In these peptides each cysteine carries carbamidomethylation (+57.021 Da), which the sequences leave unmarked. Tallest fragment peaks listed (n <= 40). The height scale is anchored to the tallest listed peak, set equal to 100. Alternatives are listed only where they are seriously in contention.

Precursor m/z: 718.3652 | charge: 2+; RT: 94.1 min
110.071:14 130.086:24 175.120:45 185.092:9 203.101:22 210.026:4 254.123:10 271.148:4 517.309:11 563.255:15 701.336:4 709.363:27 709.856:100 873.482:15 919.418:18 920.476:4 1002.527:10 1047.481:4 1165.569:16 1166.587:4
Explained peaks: y1 = 175.12, b2-NH3 = 254.12, b2 = 271.15, y4 = 517.31, b4 = 563.26, precursor-H2O^2 = 709.36, precursor-NH3^2 = 709.86, y7 = 873.48, b7 = 919.42, y8 = 1002.53, b8 = 1047.48, y9 = 1165.57
Best hit: NRYENIEQLTR, 0.99
Modifications: none
Elemental formula: C60H98N20O21
Theoretical neutral mass: 1434.7215 Da
Explained intensity: 76%
Bonds covered: 6 of 10
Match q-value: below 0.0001
Protein match: 7-carboxy-7-deazaguanine synthase (queE, Q88NI4)
Protein positions: 130-140
Residues whose order the peaks leave open: N1-R2, N5-E7, L9-T10

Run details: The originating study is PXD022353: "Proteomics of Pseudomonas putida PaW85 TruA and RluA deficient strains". The specimen is from Pseudomonas putida KT2440. The sample was digested using trypsin. Run on LTQ Orbitrap XL.